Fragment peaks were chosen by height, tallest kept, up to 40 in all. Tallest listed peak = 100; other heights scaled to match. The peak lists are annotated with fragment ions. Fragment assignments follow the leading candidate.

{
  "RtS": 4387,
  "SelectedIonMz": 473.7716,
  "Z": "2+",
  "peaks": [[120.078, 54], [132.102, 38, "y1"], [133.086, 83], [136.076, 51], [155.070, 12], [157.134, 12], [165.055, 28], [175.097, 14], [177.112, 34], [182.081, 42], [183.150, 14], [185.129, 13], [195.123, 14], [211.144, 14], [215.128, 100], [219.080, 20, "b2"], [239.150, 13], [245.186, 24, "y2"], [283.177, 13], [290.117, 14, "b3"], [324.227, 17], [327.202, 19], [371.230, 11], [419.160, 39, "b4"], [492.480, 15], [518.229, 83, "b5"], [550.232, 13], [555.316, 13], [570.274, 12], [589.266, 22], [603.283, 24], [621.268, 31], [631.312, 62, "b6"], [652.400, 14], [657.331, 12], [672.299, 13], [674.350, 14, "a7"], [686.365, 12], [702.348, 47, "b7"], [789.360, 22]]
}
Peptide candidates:
* M(ox)AAEVIALL, probability 99%
PTMs: oxidation on M1 | Calculated mass: 945.5205 Da | Cleavages seen: 7 of 8 | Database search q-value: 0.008 | Protein match: Probable E3 ubiquitin-protein ligase HECTD4 (HECTD4, Q9Y4D8) | Organism: Homo sapiens | Observed mass: 945.529 Da | Order not fixed by the main ion series: M1-A2

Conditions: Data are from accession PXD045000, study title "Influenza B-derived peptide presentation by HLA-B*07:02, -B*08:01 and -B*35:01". The sample material stems from Homo sapiens. Sample conditions: strain: C1R.B*35:01; material: B-lymphoblastoid cells; genotype: transfected with HLA-B*35:01; treatment: uninfected; extract: HLA class I peptides immunopurified with W6/32 antibody; fraction: pool 2. These peptides were analyzed without prior protease digestion. Measurements were performed with Q Exactive as the instrument.